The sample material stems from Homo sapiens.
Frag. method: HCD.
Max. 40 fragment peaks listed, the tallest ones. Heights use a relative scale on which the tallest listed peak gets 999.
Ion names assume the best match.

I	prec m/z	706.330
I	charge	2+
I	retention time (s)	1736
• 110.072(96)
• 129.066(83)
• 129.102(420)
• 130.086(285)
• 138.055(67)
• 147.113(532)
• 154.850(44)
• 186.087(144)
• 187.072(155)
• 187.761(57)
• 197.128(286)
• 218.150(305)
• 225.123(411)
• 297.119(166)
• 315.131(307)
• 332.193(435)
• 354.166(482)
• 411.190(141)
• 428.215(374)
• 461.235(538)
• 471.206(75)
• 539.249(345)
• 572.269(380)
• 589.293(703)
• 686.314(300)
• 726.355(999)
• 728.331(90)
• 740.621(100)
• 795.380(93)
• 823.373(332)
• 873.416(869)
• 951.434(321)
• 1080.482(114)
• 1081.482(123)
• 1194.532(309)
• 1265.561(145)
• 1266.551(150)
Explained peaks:
m/z 726.355: y6
m/z 873.416: y7
m/z 589.293: y5
m/z 461.235: y4
m/z 147.113: y1
m/z 354.166: b3
m/z 332.193: y3
m/z 129.102: y1-H2O
m/z 225.123: b2
m/z 572.269: y5-NH3
m/z 428.215: y7-H2O++
m/z 539.249: b5
m/z 823.373: b7
m/z 951.434: b8
m/z 315.131: internal EGQ
m/z 218.150: y2
m/z 686.314: b6
m/z 197.128: a2
m/z 130.086: y1-NH3
m/z 297.119: internal EGQ-H2O
m/z 187.072: internal EG
m/z 1265.561: b11
m/z 186.087: internal GQ
m/z 411.190: b4
m/z 1081.482: b9 13C
m/z 1080.482: b9
m/z 110.072: H immonium
m/z 795.380: a7
ID: (pyro)-QLEGQFHQENAK [high]
Mods: cyclisation to pyroglutamate on the N-terminus
Chemical formula: C61H90N18O21
Cleavages seen: 10 of 11
Protein: KN motif and ankyrin repeat domain-containing protein 4 (KANK4, Q5T7N3)
Protein positions: 393-404
Residues whose order the peaks leave open: Q1-L2